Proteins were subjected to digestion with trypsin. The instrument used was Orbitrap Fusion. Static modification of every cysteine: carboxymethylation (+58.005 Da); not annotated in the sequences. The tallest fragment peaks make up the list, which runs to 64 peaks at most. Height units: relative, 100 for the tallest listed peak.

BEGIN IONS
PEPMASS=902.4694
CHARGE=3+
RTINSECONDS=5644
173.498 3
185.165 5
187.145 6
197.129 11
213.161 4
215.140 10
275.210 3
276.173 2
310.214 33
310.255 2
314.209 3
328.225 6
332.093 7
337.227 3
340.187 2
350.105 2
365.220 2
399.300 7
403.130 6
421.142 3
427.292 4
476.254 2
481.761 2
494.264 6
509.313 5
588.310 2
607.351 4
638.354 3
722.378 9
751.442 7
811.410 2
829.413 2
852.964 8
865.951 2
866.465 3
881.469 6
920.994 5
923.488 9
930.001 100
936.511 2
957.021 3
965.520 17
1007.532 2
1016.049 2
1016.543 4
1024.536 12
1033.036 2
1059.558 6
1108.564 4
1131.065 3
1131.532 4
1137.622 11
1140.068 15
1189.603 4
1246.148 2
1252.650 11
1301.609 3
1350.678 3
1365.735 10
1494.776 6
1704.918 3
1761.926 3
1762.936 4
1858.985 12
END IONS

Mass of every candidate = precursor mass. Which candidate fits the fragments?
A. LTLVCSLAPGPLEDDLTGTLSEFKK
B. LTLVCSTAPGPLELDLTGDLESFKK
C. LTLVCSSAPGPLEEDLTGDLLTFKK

The answer is B. Matching b and y ions: 12 for A, 27 for B and 10 for C.

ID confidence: 0.99
Assignments: 930.001 is y17^2+, 310.214 is b3-H2O, 965.520 is y18^2+, 1140.068 is y21^2+, 1024.536 is y9, 1858.985 is y17, 197.129 is b2-H2O, 1252.650 is y11, 1137.622 is y10, 215.140 is b2, 1365.735 is y12, 923.488 is y8, 852.964 is y15^2+, 399.300 is a4, 332.093 is CST-H2O internal, 751.442 is y6, 494.264 is PGPLE internal, 1494.776 is y13, 1059.558 is y20^2+, 328.225 is b3, 881.469 is y16^2+, 187.145 is a2, 185.165 is LV-CO internal, 509.313 is y4, 920.994 is y17-H2O^2+, 1189.603 is y22^2+, 427.292 is b4, 1762.936 is y16 iso1, 607.351 is PGPLEL internal, 1016.543 is y19^2+ iso1, 213.161 is LV internal, 1131.065 is y21-H2O^2+, 1761.926 is y16, 314.209 is TLV internal, 421.142 is CSTA internal, 638.354 is y5, 866.465 is y7, 1704.918 is y15, 275.210 is y2, 365.220 is PGPL internal, 350.105 is CST internal, 340.187 is PLE internal, 829.413 is b8-H2O, 276.173 is FK internal, 1246.148 is y23^2+, 1007.532 is y19-NH3^2+, 588.310 is b5, 1016.049 is y19^2+